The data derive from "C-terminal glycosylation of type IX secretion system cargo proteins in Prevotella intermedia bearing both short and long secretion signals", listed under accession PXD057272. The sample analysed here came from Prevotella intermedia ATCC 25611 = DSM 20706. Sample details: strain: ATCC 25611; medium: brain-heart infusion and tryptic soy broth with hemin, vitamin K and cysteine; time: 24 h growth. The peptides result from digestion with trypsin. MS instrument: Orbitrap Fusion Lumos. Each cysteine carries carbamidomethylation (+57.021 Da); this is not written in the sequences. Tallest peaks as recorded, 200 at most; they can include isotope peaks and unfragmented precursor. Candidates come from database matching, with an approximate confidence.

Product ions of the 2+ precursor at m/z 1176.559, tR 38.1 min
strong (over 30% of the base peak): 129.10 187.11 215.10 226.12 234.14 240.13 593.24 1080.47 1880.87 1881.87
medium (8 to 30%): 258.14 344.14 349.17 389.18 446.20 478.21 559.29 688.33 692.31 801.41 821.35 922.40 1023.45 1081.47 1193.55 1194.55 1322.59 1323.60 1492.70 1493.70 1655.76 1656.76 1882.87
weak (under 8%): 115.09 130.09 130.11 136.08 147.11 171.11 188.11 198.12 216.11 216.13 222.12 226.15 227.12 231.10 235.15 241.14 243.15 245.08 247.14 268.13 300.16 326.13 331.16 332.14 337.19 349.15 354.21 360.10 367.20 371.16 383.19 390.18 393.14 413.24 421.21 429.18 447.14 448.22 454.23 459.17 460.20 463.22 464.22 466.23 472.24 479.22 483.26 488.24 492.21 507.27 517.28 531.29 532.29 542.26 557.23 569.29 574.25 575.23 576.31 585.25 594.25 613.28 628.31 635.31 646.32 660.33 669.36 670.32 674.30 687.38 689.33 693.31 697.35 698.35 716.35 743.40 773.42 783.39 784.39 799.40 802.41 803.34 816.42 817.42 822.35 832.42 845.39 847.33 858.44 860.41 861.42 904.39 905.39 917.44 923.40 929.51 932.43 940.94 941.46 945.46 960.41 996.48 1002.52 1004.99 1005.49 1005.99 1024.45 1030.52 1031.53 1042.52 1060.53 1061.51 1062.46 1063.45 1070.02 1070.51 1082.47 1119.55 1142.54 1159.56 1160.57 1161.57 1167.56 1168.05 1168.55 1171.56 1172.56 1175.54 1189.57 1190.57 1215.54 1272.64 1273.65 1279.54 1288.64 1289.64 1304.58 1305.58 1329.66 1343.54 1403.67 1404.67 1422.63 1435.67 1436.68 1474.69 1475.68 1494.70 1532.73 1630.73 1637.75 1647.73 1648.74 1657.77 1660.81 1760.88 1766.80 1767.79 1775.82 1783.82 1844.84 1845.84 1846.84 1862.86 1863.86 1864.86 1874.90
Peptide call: DVEKPQYGLELGTTEVDEDSK
Confidence in the match: 99%
Runners-up: none close
Calculated monoisotopic mass: 2351.1016 Da; Intensity explained: 83%; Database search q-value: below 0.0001; Residues the ladder does not order: D1-V2
What each peak is: 129.10 -> y(1)-H2O+, 130.09 -> y(1)-NH3+, 130.11 -> y(1)-H2O+ iso1, 136.08 -> immonium Y, 147.11 -> y(1)+, 171.11 -> internal GL, 187.11 -> a(2)+, 188.11 -> a(2)+ iso1, 198.12 -> internal PQ-CO, 215.10 -> b(2)+, 216.11 -> b(2)+ iso1, 216.13 -> y(2)-H2O+, 226.12 -> internal PQ, 226.15 -> internal KP, 227.12 -> internal PQ iso1, 231.10 -> internal TE, 234.14 -> y(2)+, 235.15 -> y(2)+ iso1, 240.13 -> internal EK-H2O, 241.14 -> internal EK-H2O iso1, 245.08 -> internal DE, 258.14 -> internal EK, 300.16 -> internal GLE, 326.13 -> b(3)-H2O+, 331.16 -> y(3)-H2O+, 332.14 -> y(3)-NH3+, 344.14 -> b(3)+, 349.15 -> internal QYG, 349.17 -> y(3)+, 354.21 -> internal KPQ, 360.10 -> internal DED, 389.18 -> internal PQY, 390.18 -> internal PQY iso1, 413.24 -> internal GLEL, 446.20 -> internal PQYG, 447.14 -> internal DEDS, 454.23 -> b(4)-H2O+, 459.17 -> internal VDED, 460.20 -> y(4)-H2O+, 463.22 -> internal YGLE, 472.24 -> b(4)+, 478.21 -> y(4)+, 479.22 -> y(4)+ iso1, 483.26 -> internal EKPQ, 517.28 -> internal KPQY, 559.29 -> internal PQYGL, 569.29 -> b(5)+, 575.23 -> y(5)-H2O+, 593.24 -> y(5)+, 594.25 -> y(5)+ iso1, 628.31 -> b(11)-NH3++, 669.36 -> a(6)+, 674.30 -> y(6)-H2O+, 688.33 -> internal PQYGLE, 689.33 -> internal PQYGLE iso1, 692.31 -> y(6)+, 693.31 -> y(6)+ iso1, 697.35 -> b(6)+, 698.35 -> b(6)+ iso1, 803.34 -> y(7)-H2O+, 821.35 -> y(7)+, 822.35 -> y(7)+ iso1, 832.42 -> a(7)+, 860.41 -> b(7)+, 861.42 -> b(7)+ iso1, 904.39 -> y(8)-H2O+, 905.39 -> y(8)-H2O+ iso1, 917.44 -> b(8)+, 922.40 -> y(8)+, 923.40 -> y(8)+ iso1, 932.43 -> y(17)-NH3++, 940.94 -> y(17)++, 1002.52 -> a(9)+, 1004.99 -> y(18)++, 1005.49 -> y(18)++ iso1, 1005.99 -> y(18)++ iso2, 1023.45 -> y(9)+, 1024.45 -> y(9)+ iso1, 1030.52 -> b(9)+, 1031.53 -> b(9)+ iso1, 1062.46 -> y(10)-H2O+, 1063.45 -> y(10)-NH3+, 1080.47 -> y(10)+, 1081.47 -> y(10)+ iso1, 1082.47 -> y(10)+ iso2, 1142.54 -> b(10)-NH3+, 1159.56 -> b(10)+, 1160.57 -> b(10)+ iso1, 1161.57 -> b(10)+ iso2, 1167.56 -> parent-H2O++, 1193.55 -> y(11)+, 1194.55 -> y(11)+ iso1, 1272.64 -> b(11)+, 1273.65 -> b(11)+ iso1, 1304.58 -> y(12)-H2O+, 1305.58 -> y(12)-H2O+ iso1, 1322.59 -> y(12)+, 1323.60 -> y(12)+ iso1, 1329.66 -> b(12)+, 1435.67 -> y(13)+, 1436.68 -> y(13)+ iso1, 1474.69 -> y(14)-H2O+, 1475.68 -> y(14)-H2O+ iso1, 1492.70 -> y(14)+, 1493.70 -> y(14)+ iso1, 1494.70 -> y(14)+ iso2, 1637.75 -> y(15)-H2O+, 1655.76 -> y(15)+, 1656.76 -> y(15)+ iso1, 1657.77 -> y(15)+ iso2, 1660.81 -> b(15)+, 1766.80 -> y(16)-NH3+, 1767.79 -> y(16)-NH3+ iso1, 1783.82 -> y(16)+, 1862.86 -> y(17)-H2O+, 1863.86 -> y(17)-H2O+ iso1, 1864.86 -> y(17)-H2O+ iso2, 1874.90 -> b(17)+, 1880.87 -> y(17)+, 1881.87 -> y(17)+ iso1, 1882.87 -> y(17)+ iso2